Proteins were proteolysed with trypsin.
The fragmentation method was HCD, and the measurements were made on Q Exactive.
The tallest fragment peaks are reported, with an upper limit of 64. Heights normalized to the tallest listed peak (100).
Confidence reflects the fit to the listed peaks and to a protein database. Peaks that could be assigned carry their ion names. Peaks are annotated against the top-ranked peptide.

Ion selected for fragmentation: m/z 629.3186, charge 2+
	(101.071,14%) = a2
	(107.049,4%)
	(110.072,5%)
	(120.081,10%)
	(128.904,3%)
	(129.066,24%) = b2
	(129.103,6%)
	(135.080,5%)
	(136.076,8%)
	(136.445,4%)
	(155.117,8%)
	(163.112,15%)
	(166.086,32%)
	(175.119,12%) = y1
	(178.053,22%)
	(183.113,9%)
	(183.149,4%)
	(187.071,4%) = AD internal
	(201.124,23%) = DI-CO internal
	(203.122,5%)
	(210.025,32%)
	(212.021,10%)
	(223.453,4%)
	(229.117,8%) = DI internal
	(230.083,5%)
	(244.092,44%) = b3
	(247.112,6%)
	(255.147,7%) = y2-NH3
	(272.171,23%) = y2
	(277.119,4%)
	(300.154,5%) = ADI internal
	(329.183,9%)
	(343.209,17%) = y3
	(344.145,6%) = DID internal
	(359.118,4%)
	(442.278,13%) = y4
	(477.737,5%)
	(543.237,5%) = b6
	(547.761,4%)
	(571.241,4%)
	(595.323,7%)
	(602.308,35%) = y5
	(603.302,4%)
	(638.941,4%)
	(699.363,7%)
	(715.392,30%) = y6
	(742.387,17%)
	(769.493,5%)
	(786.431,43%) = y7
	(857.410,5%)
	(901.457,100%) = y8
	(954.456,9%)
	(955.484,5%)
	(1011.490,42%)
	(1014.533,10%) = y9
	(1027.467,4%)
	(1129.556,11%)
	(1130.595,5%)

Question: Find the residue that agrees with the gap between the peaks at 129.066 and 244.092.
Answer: gap=115.026; residue=aspartate (D); residue mass=115.027

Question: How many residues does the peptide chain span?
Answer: The peptide has 12 residues.

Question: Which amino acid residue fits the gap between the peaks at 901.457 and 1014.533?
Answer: The gap amounts to 113.076; the matching residue is leucine or isoleucine (L/I) at residue mass 113.084.

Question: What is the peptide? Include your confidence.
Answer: GADIDALC[+57.0215]VAPR
Estimated confidence: 99%
Alternative assignments: none in contention

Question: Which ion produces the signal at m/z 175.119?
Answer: m/z 175.119: y1, the last residue (R), charge 1+.

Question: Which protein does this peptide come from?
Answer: Poly(A) polymerase alpha (PAPOLA, P51003), residues 111 to 122 (other genes whose proteins hold it: 1).

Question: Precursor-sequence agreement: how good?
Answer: That is an error of +3.4 ppm, since the calculated m/z is 629.3164.

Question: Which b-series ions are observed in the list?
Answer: b2, b3 and b6.